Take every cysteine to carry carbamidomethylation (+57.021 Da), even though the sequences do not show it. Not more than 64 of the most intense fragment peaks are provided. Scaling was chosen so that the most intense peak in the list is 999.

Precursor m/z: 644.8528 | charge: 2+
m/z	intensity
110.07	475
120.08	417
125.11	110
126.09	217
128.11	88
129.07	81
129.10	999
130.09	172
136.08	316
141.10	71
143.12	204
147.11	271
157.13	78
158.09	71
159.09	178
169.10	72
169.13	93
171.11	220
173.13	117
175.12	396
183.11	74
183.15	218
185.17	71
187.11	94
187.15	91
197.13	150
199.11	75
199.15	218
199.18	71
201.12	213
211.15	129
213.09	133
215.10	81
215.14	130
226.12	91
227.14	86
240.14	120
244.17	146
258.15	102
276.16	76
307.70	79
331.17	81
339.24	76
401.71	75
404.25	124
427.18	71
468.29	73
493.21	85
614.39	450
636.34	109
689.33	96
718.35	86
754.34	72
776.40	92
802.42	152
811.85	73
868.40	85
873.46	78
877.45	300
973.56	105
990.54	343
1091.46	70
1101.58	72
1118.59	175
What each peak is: 175.12: y1+ +R; 776.40: y6+; 877.45: y7+ +T; 990.54: y8+ +I; 1118.59: y9+ +Q; 171.11: b1+ +[Acetyl]-K; 158.09: y1-NH3+; 1101.58: y9-NH3+; 143.12: a1+; 636.34: p-NH3++
Peptide call: [Acetyl]-KQITMEELVR
Assignment confidence: probable
Other contenders: none close
Mods: acetylation on the N-terminus | Formula: C55H97N15O18S | Error: +4.2 ppm | Intensity explained: 20% | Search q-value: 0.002 | Organism: Homo sapiens | Observed mass: 1287.691 Da

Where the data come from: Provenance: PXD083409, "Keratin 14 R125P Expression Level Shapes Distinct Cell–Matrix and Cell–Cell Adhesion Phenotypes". Sample source (organism): Homo sapiens. The study asks how the expression level of the dominant keratin 14 R125P mutation, which causes epidermolysis bullosa simplex, reshapes the adhesome and matrisome. Integrin adhesion complexes were isolated from isogenic human keratinocyte lines expressing defined ratios of wild-type and mutant K14 and quantified by label-free spectral-count proteomics. Conditions of this sample: material: integrin adhesion complexes from keratinocytes; time: 72 h culture; extract: DTBP-crosslinked integrin adhesion complex isolation, in-gel trypsin digestion. The proteins underwent trypsin digestion. Instrument for these spectra: Q Exactive HF.